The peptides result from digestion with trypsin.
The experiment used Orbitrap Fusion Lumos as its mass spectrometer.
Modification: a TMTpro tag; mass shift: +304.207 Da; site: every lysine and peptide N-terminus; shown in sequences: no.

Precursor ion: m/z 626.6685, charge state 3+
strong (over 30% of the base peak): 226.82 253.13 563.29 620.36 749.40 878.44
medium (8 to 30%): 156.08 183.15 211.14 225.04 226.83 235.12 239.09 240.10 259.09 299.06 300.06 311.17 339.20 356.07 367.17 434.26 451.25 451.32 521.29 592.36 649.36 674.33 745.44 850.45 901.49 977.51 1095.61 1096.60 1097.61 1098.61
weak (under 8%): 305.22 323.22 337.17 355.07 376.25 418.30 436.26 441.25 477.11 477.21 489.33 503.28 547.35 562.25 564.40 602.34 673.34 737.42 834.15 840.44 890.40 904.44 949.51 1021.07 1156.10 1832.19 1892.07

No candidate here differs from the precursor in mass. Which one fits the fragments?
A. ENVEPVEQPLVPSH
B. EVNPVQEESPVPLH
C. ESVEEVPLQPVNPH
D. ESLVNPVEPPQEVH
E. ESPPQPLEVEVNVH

C
How many b and y ions match? 4 for A, 4 for B, 12 for C, 3 for D and 3 for E.

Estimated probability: 0.99
Peak assignments: 156.08 (y1); 253.13 (y2); 367.17 (y3); 563.29 (y5); 901.49 (y8); 451.25 (y8^2); 434.26 (b1); 521.29 (b2); 620.36 (b3); 749.40 (b4); 878.44 (b5); 977.51 (b6); 235.12 (y2-H2O); 674.33 (y6-NH3); 503.28 (b2-H2O); 592.36 (a3); 850.45 (a5); 949.51 (a6); 183.15 (PL-CO internal); 211.14 (PL internal); 259.09 (EE internal); 311.17 (PVN internal); 339.20 (PLQ internal); 436.26 (PLQP internal); 649.36 (PLQPVN internal); 305.22 (tag ion)